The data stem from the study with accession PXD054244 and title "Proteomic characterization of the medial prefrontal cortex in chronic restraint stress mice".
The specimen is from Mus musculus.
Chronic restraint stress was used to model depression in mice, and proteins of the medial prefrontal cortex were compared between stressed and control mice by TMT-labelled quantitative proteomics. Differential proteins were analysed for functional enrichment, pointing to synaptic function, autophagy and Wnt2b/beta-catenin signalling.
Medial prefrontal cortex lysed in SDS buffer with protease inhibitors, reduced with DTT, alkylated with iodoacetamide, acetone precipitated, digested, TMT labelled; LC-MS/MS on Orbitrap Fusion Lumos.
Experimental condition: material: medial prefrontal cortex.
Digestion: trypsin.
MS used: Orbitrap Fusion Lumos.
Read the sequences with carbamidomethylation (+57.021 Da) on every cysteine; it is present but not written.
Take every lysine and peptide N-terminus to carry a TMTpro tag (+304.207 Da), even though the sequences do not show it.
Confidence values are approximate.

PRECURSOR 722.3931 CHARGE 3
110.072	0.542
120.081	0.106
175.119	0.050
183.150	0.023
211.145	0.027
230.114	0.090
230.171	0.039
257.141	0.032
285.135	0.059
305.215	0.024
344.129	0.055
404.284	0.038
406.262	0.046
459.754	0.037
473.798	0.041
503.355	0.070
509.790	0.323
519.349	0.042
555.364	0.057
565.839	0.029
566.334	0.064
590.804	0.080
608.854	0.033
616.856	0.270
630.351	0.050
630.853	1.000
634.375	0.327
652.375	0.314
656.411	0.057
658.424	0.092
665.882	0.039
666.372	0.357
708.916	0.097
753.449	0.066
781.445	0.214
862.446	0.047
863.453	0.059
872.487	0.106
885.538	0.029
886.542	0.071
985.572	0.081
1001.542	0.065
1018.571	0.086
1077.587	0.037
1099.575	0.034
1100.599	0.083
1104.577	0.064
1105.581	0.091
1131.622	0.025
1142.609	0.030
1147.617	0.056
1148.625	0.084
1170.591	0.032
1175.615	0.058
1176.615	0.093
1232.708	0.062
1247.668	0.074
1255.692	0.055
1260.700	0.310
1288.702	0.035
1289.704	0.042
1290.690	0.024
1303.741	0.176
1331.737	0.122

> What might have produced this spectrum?
TLDFHFDISETPIIGR
ID confidence: 99%

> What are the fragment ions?
175.119: y1
555.364: y5
656.411: y6
872.487: y8
985.572: y9
1100.599: y10
1247.668: y11
406.262: b1
519.349: b2
634.375: b3
781.445: b4
459.754: b5++
590.804: b7++
753.449: a4
110.072: H immonium
120.081: F immonium
305.215: tag ion

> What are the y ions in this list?
y1, y5, y6, y8, y9, y10 and y11.

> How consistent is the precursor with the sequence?
Using the theoretical m/z of 722.3902, one obtains an error of +4.0 ppm.

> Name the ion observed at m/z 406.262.
mz=406.262; ion=b1; description=the first residue (T), charge 1+